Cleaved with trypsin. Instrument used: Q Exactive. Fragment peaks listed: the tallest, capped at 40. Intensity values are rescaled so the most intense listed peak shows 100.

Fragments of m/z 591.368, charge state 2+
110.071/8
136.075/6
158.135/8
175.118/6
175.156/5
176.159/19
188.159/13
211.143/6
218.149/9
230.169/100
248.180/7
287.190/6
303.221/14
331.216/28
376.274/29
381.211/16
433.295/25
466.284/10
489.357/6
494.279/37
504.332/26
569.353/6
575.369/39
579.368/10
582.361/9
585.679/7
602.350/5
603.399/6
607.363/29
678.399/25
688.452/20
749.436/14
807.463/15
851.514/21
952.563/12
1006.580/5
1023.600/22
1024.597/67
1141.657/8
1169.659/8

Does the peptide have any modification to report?
Yes, namely a TMT 6/10/11-plex tag on the N-terminus and a TMT 6/10/11-plex tag on K7.

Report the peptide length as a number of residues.
The peptide is 7 residues long.

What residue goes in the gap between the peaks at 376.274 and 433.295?
The gap is 57.021, which matches glycine (G), residue mass 57.021.

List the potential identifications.
1. (tmt)-TYIAAGK(tmt) [99%]

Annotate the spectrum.
136.075 -> Imm-Y, 230.169 -> cleaved tag, 303.221 -> a1, 331.216 -> b1, 376.274 -> y1, 433.295 -> y2, 466.284 -> a2, 494.279 -> b2, 504.332 -> y3, 575.369 -> y4, 579.368 -> a3, 582.361 -> precursor-H2O^2+, 607.363 -> b3, 678.399 -> b4, 688.452 -> y5, 749.436 -> b5, 851.514 -> y6

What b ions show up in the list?
b1, b2, b3, b4 and b5.